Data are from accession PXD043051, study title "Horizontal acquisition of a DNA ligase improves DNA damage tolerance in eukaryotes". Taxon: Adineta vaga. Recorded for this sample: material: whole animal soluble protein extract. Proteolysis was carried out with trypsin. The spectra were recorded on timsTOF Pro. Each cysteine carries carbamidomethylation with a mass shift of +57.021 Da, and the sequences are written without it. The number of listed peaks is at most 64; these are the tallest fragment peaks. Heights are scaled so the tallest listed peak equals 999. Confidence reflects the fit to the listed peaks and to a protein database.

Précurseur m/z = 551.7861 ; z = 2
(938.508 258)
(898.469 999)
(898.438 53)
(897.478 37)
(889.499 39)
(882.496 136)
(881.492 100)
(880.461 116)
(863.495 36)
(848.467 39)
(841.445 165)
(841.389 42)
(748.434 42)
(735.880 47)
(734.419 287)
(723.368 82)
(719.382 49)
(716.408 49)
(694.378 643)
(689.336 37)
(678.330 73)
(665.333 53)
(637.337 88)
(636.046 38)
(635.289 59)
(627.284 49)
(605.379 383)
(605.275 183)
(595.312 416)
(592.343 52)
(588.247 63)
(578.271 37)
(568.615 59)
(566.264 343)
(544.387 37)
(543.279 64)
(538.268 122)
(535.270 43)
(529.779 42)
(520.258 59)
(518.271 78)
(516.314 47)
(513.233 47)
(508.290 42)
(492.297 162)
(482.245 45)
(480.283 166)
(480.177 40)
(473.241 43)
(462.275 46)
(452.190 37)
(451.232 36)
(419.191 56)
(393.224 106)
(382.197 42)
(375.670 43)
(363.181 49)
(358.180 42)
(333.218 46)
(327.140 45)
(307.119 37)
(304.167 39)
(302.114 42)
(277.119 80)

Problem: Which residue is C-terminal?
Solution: The residue is lysine (K).

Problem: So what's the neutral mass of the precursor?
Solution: First m/z − 1.00728, then × 2: 1101.558 Da.

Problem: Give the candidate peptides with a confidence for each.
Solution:
1. GFGFVDFVSK - 99%

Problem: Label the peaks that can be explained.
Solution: 304.167: int. GFV; 333.218: y3; 419.191: int. GFVD; 451.232: int. FGFV; 462.275: y4-H2O; 480.283: y4; 595.312: y5; 605.275: b6-H2O; 694.378: y6; 841.445: y7; 880.461: y8-H2O; 898.469: y8

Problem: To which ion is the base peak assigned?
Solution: At m/z 898.469 the ion is y8, which denotes the last 8 residues (GFVDFVSK), charge 1+.

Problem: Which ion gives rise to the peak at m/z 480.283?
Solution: That peak, m/z 480.283, is y4: the last 4 residues (FVSK), charge 1+.